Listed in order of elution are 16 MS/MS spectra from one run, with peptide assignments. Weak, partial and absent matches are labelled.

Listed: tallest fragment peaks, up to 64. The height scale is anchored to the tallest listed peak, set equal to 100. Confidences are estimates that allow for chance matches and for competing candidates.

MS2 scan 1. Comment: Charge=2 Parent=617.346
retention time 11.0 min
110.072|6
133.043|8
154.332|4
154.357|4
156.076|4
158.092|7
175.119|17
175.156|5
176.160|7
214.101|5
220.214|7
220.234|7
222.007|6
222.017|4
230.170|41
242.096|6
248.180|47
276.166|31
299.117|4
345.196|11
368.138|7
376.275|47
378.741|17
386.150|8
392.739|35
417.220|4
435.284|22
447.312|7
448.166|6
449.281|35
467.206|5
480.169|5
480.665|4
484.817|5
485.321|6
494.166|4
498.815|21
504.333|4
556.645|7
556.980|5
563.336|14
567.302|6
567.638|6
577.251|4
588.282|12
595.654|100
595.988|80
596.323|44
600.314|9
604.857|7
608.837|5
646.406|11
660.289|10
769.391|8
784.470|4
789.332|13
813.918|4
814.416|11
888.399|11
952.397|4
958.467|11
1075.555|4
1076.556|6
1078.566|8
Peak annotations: nothing assigned
Plausible peptides: no peptide assigned

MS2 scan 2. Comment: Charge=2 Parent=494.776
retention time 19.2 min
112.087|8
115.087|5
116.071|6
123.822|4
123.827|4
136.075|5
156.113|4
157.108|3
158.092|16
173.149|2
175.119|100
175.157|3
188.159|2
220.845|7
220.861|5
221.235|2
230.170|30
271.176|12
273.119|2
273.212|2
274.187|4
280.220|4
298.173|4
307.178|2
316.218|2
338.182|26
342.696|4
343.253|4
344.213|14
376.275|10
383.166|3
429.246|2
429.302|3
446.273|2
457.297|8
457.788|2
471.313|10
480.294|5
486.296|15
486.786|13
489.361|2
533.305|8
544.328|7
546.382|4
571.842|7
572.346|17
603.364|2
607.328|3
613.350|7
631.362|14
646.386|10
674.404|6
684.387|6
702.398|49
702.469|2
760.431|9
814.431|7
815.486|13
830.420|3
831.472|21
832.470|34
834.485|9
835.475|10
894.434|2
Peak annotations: nothing assigned
Plausible peptides: unidentified

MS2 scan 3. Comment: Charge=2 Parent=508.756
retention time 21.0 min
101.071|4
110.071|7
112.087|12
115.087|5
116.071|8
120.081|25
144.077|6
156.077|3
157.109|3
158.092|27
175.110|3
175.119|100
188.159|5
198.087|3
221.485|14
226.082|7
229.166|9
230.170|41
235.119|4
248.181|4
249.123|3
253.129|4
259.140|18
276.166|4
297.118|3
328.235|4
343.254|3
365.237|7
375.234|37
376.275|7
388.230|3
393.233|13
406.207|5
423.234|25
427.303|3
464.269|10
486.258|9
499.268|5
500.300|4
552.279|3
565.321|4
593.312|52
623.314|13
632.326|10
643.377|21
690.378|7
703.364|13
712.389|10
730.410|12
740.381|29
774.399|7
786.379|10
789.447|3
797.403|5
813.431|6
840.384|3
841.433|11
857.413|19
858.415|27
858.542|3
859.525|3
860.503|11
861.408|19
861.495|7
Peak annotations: nothing assigned
Plausible peptides: unassigned

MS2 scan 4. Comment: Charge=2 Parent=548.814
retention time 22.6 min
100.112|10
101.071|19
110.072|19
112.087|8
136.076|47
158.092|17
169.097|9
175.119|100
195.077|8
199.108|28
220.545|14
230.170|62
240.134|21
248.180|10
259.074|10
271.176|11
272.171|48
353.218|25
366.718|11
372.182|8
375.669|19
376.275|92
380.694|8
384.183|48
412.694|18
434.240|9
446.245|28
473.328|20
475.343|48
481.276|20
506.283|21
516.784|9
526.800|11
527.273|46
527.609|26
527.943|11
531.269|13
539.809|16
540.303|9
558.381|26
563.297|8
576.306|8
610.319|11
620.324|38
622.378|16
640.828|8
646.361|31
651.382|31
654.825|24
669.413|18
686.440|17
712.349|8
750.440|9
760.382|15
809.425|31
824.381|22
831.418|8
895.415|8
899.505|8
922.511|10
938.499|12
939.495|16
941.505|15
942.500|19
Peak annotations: y1 +R 175.119 | y5 651.382 | b2 +[TMT6plex]-TD 446.245 | b4 +TV 646.361 | b5 +Y 809.425 | b6 +L 922.511 | y1-NH3 158.092 | y2-NH3 271.176 | y3-NH3 434.240 | precursor-H2O++ 539.809 | precursor-NH3++ 540.303 | Imm-R-NH3 112.087 | Imm-Y 136.076 | intact tag 230.170
Plausible peptides: {"[TMT6plex]-TDTVYLR": "30%"}

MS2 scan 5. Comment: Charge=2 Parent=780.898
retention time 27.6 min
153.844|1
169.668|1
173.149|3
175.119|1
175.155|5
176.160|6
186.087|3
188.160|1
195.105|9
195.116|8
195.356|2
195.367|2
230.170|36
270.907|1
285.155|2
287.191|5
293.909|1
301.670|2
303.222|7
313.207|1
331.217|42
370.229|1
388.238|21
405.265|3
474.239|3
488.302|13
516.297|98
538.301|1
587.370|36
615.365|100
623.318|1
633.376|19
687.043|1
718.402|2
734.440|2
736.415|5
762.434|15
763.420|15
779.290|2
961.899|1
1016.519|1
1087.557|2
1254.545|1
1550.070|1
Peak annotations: nothing assigned
Plausible peptides: unknown

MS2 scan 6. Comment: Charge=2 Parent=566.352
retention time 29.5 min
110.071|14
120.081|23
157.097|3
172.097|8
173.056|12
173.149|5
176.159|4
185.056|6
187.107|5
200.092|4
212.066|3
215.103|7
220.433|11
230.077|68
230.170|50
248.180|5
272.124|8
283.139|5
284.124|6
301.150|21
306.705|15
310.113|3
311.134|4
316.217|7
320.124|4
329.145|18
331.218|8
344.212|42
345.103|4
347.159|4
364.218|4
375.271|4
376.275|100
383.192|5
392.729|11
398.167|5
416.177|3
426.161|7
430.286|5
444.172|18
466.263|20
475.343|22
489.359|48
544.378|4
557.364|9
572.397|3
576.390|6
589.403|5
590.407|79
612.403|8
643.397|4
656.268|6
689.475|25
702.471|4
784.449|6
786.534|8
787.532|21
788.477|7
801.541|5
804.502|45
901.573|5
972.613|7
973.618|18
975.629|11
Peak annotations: nothing assigned
Plausible peptides: unknown

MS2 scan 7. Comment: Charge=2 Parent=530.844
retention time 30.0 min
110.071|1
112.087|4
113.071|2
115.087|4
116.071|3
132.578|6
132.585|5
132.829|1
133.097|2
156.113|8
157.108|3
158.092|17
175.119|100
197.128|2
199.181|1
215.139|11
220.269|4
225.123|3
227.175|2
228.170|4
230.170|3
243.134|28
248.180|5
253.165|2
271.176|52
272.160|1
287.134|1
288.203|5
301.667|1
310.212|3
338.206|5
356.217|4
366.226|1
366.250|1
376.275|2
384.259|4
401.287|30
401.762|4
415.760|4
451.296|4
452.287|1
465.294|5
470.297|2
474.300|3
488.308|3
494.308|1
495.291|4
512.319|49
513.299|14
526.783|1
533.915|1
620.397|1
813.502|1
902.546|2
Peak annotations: nothing assigned
Plausible peptides: none found

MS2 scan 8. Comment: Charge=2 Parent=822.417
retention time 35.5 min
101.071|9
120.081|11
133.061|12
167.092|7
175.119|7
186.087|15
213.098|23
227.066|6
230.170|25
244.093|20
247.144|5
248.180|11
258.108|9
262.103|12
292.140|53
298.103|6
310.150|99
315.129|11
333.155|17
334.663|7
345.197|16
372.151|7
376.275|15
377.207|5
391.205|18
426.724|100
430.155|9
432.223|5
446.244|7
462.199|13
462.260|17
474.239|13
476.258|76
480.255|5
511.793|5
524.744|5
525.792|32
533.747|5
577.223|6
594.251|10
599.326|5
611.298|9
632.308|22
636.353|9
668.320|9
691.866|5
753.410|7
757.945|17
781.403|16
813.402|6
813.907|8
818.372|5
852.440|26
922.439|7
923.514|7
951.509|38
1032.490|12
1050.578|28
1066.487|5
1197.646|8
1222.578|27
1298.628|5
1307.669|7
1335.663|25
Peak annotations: nothing assigned
Plausible peptides: unidentified

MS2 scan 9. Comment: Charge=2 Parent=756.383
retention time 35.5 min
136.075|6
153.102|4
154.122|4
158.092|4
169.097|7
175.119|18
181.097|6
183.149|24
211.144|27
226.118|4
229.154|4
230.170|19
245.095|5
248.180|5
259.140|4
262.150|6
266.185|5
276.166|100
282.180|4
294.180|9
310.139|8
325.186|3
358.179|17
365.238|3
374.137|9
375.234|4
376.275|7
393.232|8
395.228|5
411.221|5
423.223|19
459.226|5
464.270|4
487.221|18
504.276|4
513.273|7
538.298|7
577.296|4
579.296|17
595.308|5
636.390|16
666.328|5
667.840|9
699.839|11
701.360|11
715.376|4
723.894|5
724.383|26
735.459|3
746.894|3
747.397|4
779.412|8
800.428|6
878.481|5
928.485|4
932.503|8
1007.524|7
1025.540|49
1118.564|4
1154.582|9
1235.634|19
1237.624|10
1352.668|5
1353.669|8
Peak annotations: nothing assigned
Plausible peptides: no peptide assigned
Seems to contain ions of: [TMT6plex]-YADSIVELDTR/2 at m/z 755.90, with y1 175.119 | y2 276.166 | b2 464.270 | y4 504.276 | b3 579.296 | b4 666.328 | b5 779.412 | b6 878.481 | y8 932.503 | b7 1007.524 | y10 1118.564 | b9 1235.634

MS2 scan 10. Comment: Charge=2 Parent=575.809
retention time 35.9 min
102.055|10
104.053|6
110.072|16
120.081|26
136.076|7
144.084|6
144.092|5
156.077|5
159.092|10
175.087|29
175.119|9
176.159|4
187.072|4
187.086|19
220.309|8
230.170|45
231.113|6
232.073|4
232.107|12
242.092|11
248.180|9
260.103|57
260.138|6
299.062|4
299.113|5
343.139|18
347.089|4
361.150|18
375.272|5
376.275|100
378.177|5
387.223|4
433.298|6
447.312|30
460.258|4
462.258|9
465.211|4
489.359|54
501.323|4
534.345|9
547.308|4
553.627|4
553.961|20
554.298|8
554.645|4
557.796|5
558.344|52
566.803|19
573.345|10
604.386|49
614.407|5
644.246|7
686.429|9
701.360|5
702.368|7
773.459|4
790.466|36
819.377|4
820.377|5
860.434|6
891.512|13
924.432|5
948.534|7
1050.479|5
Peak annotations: nothing assigned
Plausible peptides: unidentified

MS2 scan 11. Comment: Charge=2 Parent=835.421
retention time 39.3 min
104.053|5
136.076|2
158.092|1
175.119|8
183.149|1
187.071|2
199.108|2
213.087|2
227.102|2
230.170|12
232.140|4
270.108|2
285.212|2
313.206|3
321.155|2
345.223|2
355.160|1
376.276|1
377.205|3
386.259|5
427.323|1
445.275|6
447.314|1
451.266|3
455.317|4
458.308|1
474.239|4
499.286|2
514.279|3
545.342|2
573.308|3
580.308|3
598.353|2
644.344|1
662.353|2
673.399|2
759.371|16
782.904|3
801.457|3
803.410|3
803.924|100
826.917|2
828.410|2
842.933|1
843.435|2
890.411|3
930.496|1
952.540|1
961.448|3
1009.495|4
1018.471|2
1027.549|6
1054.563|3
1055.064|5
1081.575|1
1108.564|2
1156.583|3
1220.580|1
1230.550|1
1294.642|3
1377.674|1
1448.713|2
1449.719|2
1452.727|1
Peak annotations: nothing assigned
Plausible peptides: unidentified

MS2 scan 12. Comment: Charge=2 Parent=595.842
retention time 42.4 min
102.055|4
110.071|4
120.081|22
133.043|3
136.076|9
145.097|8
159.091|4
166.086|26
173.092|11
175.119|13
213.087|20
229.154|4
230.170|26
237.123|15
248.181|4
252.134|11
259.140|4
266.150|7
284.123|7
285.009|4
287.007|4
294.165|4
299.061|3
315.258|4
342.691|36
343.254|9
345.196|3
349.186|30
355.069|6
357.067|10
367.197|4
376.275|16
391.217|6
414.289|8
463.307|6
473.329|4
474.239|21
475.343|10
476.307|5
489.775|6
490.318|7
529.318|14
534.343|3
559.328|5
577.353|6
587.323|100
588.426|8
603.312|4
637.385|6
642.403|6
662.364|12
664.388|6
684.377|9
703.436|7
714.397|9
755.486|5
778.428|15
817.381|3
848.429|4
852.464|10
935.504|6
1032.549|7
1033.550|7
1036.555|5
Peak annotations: y1 +R 175.119 | y5 662.364 | y7 +AD 848.429 | b1 +[TMT6plex]-L 343.254 | b2 +A 414.289 | b3 +D 529.318 | b4 +L 642.403 | b5 +L 755.486 | y2-NH3 259.140 | a1 315.258 | precursor-NH3++ 587.323 | Imm-C(cam) 133.043 | intact tag 230.170
Plausible peptides: {"[TMT6plex]-LADLLC[Carbamidomethyl]TR": "80%"}

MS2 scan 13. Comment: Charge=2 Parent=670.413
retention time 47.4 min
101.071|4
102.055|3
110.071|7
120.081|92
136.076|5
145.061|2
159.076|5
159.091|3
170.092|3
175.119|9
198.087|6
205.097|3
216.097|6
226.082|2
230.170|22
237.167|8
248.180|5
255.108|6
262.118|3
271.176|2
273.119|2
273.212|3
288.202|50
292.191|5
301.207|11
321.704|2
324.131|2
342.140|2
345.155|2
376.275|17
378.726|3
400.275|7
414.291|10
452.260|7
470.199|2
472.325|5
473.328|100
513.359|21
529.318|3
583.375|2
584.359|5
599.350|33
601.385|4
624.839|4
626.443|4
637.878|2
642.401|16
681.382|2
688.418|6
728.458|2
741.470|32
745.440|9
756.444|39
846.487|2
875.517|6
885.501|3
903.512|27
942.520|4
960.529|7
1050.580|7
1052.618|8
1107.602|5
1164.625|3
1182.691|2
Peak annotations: y1 +R 175.119 | y2 +L 288.202 | y5 +PVD 599.350 | b1 +[TMT6plex]-A 301.207 | b2 +V 400.275 | b3 +L 513.359 | b4 +L 626.443 | b5 +D 741.470 | b8 +PVD 1052.618 | y2-NH3 271.176 | a1 273.212 | intact tag 230.170
Plausible peptides: {"[TMT6plex]-AVLLDPVDLR": "90%"}
Calculated monoisotopic mass: 1338.8074 Da
Backbone bonds with an ion: 7 of 9
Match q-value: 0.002

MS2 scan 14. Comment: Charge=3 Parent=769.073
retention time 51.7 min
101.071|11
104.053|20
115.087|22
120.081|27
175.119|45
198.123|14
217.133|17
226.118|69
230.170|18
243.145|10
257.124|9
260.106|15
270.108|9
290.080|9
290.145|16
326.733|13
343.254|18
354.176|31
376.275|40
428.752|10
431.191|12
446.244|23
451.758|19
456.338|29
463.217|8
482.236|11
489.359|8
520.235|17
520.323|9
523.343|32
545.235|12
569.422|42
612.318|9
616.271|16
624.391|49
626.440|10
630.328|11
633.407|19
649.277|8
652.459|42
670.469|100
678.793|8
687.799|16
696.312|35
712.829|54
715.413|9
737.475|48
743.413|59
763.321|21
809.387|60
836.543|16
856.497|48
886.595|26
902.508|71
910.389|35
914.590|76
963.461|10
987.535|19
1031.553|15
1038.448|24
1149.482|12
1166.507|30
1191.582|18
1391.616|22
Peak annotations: nothing assigned
Plausible peptides: no peptide assigned

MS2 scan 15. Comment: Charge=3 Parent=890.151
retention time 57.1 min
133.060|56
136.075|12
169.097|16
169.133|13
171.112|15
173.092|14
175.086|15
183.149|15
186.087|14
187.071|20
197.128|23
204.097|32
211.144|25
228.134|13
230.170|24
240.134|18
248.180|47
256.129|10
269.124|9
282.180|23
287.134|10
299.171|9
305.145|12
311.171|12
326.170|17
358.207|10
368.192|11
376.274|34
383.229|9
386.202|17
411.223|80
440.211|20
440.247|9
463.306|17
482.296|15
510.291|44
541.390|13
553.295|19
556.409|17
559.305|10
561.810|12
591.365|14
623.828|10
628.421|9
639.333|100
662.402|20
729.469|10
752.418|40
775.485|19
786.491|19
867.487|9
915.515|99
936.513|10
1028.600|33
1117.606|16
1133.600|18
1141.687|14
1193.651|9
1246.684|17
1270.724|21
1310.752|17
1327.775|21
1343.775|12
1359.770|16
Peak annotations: nothing assigned
Plausible peptides: none found

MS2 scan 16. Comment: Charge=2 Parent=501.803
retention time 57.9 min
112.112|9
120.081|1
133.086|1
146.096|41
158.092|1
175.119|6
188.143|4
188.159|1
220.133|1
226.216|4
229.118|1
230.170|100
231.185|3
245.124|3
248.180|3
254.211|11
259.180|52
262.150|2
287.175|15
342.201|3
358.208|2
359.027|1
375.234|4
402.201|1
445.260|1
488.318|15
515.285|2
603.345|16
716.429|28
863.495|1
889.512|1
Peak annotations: nothing assigned
Plausible peptides: no reliable match

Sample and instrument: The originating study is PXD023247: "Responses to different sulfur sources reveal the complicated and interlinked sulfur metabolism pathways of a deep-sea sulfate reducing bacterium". Biological source: Oceanidesulfovibrio marinus. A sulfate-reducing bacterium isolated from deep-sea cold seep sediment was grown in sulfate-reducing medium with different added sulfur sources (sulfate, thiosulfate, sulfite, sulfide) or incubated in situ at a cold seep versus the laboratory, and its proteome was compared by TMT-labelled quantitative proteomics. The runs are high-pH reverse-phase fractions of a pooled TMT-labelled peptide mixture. The sample: run type: fraction series; strain: CS1; material: cells. Digestion: trypsin. Which instrument and fragmentation? Q Exactive Plus and HCD.